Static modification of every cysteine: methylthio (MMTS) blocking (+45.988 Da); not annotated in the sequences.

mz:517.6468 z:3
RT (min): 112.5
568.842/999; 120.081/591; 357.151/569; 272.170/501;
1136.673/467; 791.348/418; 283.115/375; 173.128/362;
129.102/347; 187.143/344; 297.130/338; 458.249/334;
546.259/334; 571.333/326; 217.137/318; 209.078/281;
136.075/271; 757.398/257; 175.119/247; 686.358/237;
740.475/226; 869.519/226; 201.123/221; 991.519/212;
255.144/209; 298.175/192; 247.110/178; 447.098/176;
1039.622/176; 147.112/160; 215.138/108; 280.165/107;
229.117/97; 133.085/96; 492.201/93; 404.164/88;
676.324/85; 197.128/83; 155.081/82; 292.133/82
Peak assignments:
y1 147.112
y6 740.475
y7 869.519
y9 1039.622
y10 1136.673
y10^2 568.842
b2 215.138
y1-18 129.102
b2-18 197.128
b3-18 298.175
a2 187.143
Best match: ITTVPGLENIRPLK, 0.90
Elemental formula: C70H123N19O20; Share of listed intensity explained: 31%; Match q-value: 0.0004; Observed mass: 1549.919 Da

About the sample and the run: The sample material stems from Saccharomyces cerevisiae. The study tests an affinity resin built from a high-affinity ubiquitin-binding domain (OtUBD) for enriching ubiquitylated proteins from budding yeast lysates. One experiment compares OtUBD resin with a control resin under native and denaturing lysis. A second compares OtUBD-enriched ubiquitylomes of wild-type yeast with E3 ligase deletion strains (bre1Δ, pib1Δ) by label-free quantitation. Recorded for this sample: material: whole cell lysate, affinity pulldown eluate; medium: YPD; time: mid-exponential phase. Peptides were produced with trypsin as the protease. Data acquired on Q Exactive.